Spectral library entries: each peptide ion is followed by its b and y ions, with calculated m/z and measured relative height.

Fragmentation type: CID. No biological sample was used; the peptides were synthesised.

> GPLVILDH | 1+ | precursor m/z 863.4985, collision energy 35
268.17 60 b3
271.10 70 y2
367.23 190 b4
384.19 340 y3
480.32 699 b5
497.27 400 y4
593.40 699 b6
596.34 290 y5
708.43 999 b7
709.42 160 y6
806.48 60 y7

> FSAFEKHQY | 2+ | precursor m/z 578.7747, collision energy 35
182.08 20 y1
235.11 70 b2
288.15 180 y4^2
306.14 40 b3
310.14 110 y2
424.21 70 b7^2
426.21 80 y6^2
447.20 250 y3
453.21 70 b4
461.72 529 y7^2
488.24 999 b8^2
505.24 380 y8^2
582.26 20 b5
704.34 190 y5
710.35 40 b6
847.41 70 b7
851.40 240 y6
922.44 160 y7
975.47 20 b8
1009.47 30 y8

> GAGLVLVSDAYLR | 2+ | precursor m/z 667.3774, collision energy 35
288.20 130 y2
299.17 110 b4
398.24 310 b5
412.22 30 y7^2
451.27 260 y3
511.32 440 b6
518.30 20 y9^2
522.30 130 y4
574.84 50 y10^2
603.35 30 y11^2
610.39 769 b7
637.33 450 y5
638.87 150 y12^2
697.42 300 b8
724.36 999 y6
812.45 70 b9
823.43 749 y7
883.49 200 b10
936.51 859 y8
1035.58 200 y9
1046.55 160 b11
1159.64 160 b12

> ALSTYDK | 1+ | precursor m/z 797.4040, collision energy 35
262.14 110 y2
272.16 40 b3
373.21 70 b4
425.20 390 y3
526.25 480 y4
536.27 180 b5
613.28 999 y5
651.30 549 b6
726.37 100 y6

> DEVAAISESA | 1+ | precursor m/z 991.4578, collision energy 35
344.15 20 b3
415.18 20 b4
486.22 160 b5
506.25 60 y5
577.28 70 y6
599.30 629 b6
648.32 80 y7
686.34 220 b7
747.39 30 y8
815.38 529 b8
902.41 999 b9

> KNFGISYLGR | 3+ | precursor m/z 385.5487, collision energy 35
173.12 60 y3^2
175.12 20 y1
224.12 20 b4^2
232.14 779 y2
254.65 370 y4^2
280.66 100 b5^2
298.16 979 y5^2
324.18 360 b6^2
345.22 649 y3
354.71 30 y6^2
383.22 30 y7^2
405.71 220 b7^2
447.24 270 b4
456.75 20 y8^2
462.25 999 b8^2
508.29 370 y4
513.77 10 y9^2
560.32 639 b5
595.32 320 y5
647.35 190 b6
810.41 150 b7

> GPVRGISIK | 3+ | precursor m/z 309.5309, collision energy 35
147.11 40 y1
155.08 80 b2
174.12 10 y3^2
205.63 40 b4^2
230.66 110 y4^2
254.15 20 b3
260.20 10 y2
290.68 649 b6^2
337.22 120 y6^2
347.23 150 y3
386.76 999 y7^2
390.74 10 b8^2
410.25 30 b4
435.28 90 y8^2
517.33 20 y5